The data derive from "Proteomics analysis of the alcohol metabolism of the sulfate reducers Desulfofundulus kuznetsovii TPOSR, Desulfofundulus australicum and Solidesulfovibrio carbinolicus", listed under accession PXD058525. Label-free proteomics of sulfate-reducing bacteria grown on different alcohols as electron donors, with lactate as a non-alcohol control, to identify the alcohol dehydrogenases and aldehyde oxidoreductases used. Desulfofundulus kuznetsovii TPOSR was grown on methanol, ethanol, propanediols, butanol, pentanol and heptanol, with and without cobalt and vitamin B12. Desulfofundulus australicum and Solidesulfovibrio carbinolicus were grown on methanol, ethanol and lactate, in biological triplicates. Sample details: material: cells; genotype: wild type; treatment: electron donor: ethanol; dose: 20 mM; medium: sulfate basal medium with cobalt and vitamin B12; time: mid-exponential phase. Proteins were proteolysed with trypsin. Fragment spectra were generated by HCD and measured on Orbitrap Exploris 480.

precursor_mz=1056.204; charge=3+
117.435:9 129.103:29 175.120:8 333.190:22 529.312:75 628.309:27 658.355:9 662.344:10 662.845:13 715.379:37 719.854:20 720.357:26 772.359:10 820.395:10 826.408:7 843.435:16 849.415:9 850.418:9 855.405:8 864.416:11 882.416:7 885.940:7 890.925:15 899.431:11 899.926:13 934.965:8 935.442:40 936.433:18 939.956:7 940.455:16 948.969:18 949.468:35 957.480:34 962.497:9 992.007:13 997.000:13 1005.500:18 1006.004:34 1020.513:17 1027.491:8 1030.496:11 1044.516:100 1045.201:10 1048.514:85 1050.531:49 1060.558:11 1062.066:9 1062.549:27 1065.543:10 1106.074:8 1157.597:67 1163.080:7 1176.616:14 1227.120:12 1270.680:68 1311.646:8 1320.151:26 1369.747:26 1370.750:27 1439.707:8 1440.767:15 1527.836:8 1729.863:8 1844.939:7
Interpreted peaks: 175.120 y1 | 333.190 y3 | 529.312 y5 | 658.355 y6 | 715.379 y7 | 843.435 y8 | 957.480 y9 | 1044.516 y10 | 1157.597 y11 | 1270.680 y12 | 1369.747 y13 | 1527.836 y15 | 628.309 b6 | 772.359 b8 | 1048.514 b10 | 1176.616 b11 | 662.344 b12^2 | 719.854 b13^2 | 820.395 b15^2 | 899.431 b17^2 | 948.969 b18^2 | 1005.500 b19^2 | 826.408 y8-NH3 | 940.455 y9-NH3 | 1027.491 y10-NH3 | 1030.496 b10-H2O | 855.405 b16-NH3^2 | 890.925 b17-NH3^2 | 939.956 b18-H2O^2 | 997.000 b19-NH3^2 | 1020.513 a10 | 1050.531 p-NH3^3 | 662.845 b12^2 M+1 | 720.357 b13^2 M+1 | 899.926 b17^2 M+1 | 949.468 b18^2 M+1 | 1006.004 b19^2 M+1 | 1370.750 y13 M+1
Proposed peptide: EVGRADGSYIKFDSNSAVLLSNQGEPVGTR (firm)
Molecular formula: C135H216N40O48 | Calculated monoisotopic mass: 3165.5691 Da | Share of listed intensity explained: 75% | Protein match: Large ribosomal subunit protein uL14 (rplN, A0A4P6HMI7) | Protein positions: 68-97 | Order not fixed by the main ion series: E1-D6, G7-S8, Y9-I10, S14-N15, S16-A17, P26-V27, G28-T29